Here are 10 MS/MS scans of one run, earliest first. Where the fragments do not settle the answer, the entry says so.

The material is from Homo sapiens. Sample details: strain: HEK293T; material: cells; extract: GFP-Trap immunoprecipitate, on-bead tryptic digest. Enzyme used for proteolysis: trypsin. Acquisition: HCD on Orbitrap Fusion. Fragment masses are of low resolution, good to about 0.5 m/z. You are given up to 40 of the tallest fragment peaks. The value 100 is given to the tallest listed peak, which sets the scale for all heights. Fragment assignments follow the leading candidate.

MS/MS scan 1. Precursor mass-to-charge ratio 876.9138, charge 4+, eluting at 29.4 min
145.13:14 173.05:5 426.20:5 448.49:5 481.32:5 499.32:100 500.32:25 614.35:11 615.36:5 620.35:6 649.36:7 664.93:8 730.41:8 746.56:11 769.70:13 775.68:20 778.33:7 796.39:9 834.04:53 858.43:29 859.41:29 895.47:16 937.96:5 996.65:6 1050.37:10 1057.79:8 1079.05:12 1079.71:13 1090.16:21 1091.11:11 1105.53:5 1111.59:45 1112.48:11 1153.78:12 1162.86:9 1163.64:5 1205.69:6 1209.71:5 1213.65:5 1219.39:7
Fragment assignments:
649.36  y6
796.39  y7
895.47  y8
448.49  y8^2+
1079.05  y30^3+
1111.59  y31^3+
173.05  b2
778.33  y7-H2O
145.13  a2
Best hit: TAPSGSEYRHPGASDRPQPTAMNSIVM[+15.9949]ETGNTK selected as M+1, 90%
Bond coverage: 5 of 32 | Order not shown by the fragments: T1-A2, S4-I25, E28-K33

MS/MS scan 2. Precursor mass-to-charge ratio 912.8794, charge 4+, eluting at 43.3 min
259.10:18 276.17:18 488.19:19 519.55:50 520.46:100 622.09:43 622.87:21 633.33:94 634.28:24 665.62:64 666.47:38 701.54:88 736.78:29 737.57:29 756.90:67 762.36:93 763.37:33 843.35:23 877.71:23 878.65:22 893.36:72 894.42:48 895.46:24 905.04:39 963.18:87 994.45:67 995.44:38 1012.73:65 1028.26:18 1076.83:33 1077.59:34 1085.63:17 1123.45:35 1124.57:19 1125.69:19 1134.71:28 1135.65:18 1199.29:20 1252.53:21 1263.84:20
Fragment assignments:
276.17  y2
633.33  y5
762.36  y6
893.36  y7
994.45  y8
1123.45  y9
1252.53  y10
877.71  b15^2+
963.18  b17^2+
1012.73  b18^2+
1076.83  b19^2+
1134.71  b20^2+
756.90  b20^3+
1199.29  b21^2+
1263.84  b22^2+
259.10  y2-NH3
1028.26  b19-H3PO4^2+
1085.63  b20-H3PO4^2+
634.28  y5 isotope
763.37  y6 isotope
894.42  y7 isotope
995.44  y8 isotope
1124.57  y9 isotope
Best hit: SGSS[+79.9663]PKWTHDKYQGDGIVEDEEETMENNEEK, 55%; else SGS[+79.9663]SPKWTHDKYQGDGIVEDEEETMENNEEK, 15%; else S[+79.9663]GSSPKWTHDKYQGDGIVEDEEETMENNEEK, 10%

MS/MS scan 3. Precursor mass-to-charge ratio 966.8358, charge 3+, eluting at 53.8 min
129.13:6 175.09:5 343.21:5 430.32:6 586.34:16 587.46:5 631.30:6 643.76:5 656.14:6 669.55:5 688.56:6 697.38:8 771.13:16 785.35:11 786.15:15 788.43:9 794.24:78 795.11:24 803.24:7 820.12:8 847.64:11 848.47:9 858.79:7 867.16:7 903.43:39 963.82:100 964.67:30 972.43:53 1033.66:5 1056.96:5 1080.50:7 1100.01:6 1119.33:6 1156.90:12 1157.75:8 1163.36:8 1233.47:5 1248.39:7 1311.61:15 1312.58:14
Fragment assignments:
175.09  y1
794.24  y14^2+
858.79  y15^2+
963.82  y17^2+
1056.96  y19^2+
1156.90  y21^2+
343.21  b3
586.34  b6
786.15  b8
972.43  b10
1311.61  b13
1033.66  b20-H2O^2+
129.13  a1
785.35  y14-H2O^2+ or y14-NH3^2+
587.46  b6 isotope
1312.58  b13 isotope
Best hit: REGAGDAEADPLEPPPPQQQLGLSLRR selected as M+1, 90%
Bond coverage: 7 of 26 | Order not shown by the fragments: R1-G3, A4-D6, A7-E8, A9-D10, P11-L12, P14-R26

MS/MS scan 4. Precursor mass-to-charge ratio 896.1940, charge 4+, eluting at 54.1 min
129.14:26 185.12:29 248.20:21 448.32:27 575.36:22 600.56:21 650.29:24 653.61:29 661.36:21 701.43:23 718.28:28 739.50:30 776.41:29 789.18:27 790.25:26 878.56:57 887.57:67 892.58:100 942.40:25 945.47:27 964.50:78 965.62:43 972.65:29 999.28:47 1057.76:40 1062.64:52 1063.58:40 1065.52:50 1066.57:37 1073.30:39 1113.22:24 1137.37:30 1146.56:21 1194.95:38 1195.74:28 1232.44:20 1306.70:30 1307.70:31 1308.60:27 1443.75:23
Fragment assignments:
248.20  y2
448.32  y4
661.36  y6
776.41  y7
964.50  y9
1065.52  y10
1308.60  y12
185.12  b2
600.56  b11^2+
1443.75  b13
942.40  b17^2+
999.28  b18^2+
1137.37  b20^2+
1194.95  b21^2+
129.14  y1-H2O
701.43  a7
965.62  y9 isotope
1066.57  y10 isotope
Best hit: LALSSKEENVQEDPKTLNFEDQTSTDNVSITK selected as M+1, 85%
Bond coverage: 13 of 31 | Order not shown by the fragments: L1-A2, L3-Q11, E12-D13, P14-L17, F19-E20, S24-T25, N27-V28, S29-I30, T31-K32

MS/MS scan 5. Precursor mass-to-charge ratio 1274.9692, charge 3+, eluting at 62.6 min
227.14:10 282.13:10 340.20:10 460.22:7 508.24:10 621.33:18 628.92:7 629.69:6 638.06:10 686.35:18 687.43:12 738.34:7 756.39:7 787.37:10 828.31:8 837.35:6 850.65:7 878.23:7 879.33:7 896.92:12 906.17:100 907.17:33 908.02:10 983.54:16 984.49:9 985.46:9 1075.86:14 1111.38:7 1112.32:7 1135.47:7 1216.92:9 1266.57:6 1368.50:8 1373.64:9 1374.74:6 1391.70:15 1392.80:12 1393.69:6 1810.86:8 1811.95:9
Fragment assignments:
460.22  y4
686.35  y6
787.37  y7
983.54  y9
1810.86  y17
906.17  y17^2+
1075.86  y20^2+
1391.70  b13
837.35  b16^2+
756.39  y14-H2O^2+
1373.64  b13-H2O
984.49  y9 isotope
1374.74  b13-H2O isotope
1392.80  b13 isotope
1811.95  y17 isotope
Best hit: TNM[+15.9949]SSVKNPESTVPIAPELPPSTSTEQPVTPEPTSR selected as M+1, 85%
Bond coverage: 7 of 35 | Order not shown by the fragments: T1-V13, P14-A16, P17-L19, P20-Q27, P28-V29, P31-E32, P33-R36

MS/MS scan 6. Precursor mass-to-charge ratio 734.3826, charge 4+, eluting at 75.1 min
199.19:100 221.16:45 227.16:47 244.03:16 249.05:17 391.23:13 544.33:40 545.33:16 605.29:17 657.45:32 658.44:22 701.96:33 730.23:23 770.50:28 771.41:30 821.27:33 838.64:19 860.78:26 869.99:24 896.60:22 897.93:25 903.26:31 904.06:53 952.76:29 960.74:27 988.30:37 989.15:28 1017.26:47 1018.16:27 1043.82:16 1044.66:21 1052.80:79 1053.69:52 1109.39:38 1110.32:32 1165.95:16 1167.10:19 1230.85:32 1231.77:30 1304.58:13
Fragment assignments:
544.33  y5
657.45  y6
770.50  y7
903.26  y15^2+
960.74  y16^2+
1017.26  y17^2+
1052.80  y18^2+
1109.39  y19^2+
1230.85  y21^2+
1304.58  y22^2+
869.99  y22^3+
227.16  b2
1043.82  y18-H2O^2+
199.19  a2
730.23  precursor-H2O^4+
545.33  y5 isotope
Best hit: ILTFDQLALDSPKGC[+305.0682]GTVLLSGPRK, 65%

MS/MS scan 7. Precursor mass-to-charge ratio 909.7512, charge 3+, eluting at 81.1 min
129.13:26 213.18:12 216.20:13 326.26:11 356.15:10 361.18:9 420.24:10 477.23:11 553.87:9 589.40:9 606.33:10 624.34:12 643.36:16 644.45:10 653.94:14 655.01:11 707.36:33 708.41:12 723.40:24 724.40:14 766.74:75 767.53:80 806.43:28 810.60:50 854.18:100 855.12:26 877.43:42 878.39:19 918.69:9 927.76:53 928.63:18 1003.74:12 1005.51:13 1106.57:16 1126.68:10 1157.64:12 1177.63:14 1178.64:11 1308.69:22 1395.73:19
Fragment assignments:
606.33  y5
707.36  y6
806.43  y7
877.43  y8
1106.57  y10
553.87  y10^2+
1177.63  y11
653.94  y12^2+
216.20  b2
420.24  b4
624.34  b6
723.40  b7
477.23  y4 or b5
1005.51  y9 or b9
708.41  y6 isotope
724.40  b7 isotope
878.39  y8 isotope
1178.64  y11 isotope
Best hit: SKGFGFVC[+31.9898]FSSP[+15.9949]EEATKAVTEMNGR, 40%

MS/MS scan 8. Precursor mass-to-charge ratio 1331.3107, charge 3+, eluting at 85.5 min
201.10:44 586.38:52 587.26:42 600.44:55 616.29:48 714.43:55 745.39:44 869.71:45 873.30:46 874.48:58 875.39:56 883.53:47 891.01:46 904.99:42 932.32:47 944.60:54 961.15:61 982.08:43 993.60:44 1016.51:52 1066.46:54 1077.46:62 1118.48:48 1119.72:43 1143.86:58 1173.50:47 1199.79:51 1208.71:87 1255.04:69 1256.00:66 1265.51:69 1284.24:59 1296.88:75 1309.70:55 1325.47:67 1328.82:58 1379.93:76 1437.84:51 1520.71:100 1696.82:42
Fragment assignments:
616.29  y5
745.39  y6
873.30  y7
944.60  y8
1118.48  y10
961.15  y18^2+
1143.86  y21^2+
1328.82  y24^2+
1696.82  y30^2+
1255.04  y33^3+
600.44  b5
993.60  b8
201.10  a2
Best hit: DIENQYETQITQIEHEVSSSGQEVQSSAKEVTQLR selected as M+1, 30%; else DIENQYETQITQIEHEVSSSGQEVQ[+0.9840]SSAKEVTQLR, 30%; else DIENQYETQITQIEHEVSSSGQ[+0.9840]EVQSSAKEVTQLR, 25%

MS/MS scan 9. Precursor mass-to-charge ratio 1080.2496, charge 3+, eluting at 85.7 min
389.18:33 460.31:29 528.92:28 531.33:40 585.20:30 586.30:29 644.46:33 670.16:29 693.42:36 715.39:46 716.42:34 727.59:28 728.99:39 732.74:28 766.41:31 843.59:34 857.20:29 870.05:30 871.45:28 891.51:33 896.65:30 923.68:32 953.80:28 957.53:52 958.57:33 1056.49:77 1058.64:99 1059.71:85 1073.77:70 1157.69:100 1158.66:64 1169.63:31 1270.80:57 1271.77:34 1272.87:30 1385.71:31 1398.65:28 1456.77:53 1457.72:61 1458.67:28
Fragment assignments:
389.18  y3
460.31  y4
531.33  y5
644.46  y6
715.39  y7
843.59  y8
957.53  y9
1058.64  y10
1157.69  y11
1270.80  y12
1398.65  y13
891.51  y17^2+
1056.49  b11
528.92  b11^2+
1169.63  b12
1385.71  b14
693.42  b14^2+
1456.77  b15
728.99  b15^2+
1073.77  precursor-H2O^3+
958.57  y9 isotope
1059.71  y10 isotope
1158.66  y11 isotope
1271.77  y12 isotope
Best hit: AASRGPNSVSEISEAPLATQIVTNQALAATLR selected as M+2, 90%
Bond coverage: 15 of 31 | Order not shown by the fragments: A1-E11, S13-E14, P16-T19, T30-R32

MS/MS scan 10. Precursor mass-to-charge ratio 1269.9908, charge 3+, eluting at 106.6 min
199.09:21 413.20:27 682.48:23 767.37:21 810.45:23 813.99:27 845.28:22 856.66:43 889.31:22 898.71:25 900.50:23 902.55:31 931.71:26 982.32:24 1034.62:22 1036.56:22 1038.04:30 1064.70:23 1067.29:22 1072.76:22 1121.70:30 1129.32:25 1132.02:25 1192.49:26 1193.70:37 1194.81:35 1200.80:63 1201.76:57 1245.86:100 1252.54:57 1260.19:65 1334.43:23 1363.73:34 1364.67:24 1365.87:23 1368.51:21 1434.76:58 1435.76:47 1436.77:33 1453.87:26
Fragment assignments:
902.55  y9
1072.76  y11
1200.80  y13
1363.73  y14
682.48  y14^2+
1434.76  y15
767.37  y16^2+
1193.70  b10
1038.04  b18^2+
889.31  b24^3+
1368.51  b25^2+
1453.87  b27^2+
1121.70  y23-H2O^2+
1036.56  a9
1064.70  b9 or y31^3+
1201.76  y13 isotope
1364.67  y14 isotope
1435.76  y15 isotope
Best hit: LLQDFFN[+0.9840]GKELNKSINPDEAVAYGAAVQAAILSGDK, 60%; else LLQDFFNGKELNKSINPDEAVAYGAAVQAAILSGDK selected as M+1, 10%; else LLQ[+0.9840]DFFNGKELNKSINPDEAVAYGAAVQAAILSGDK, 5%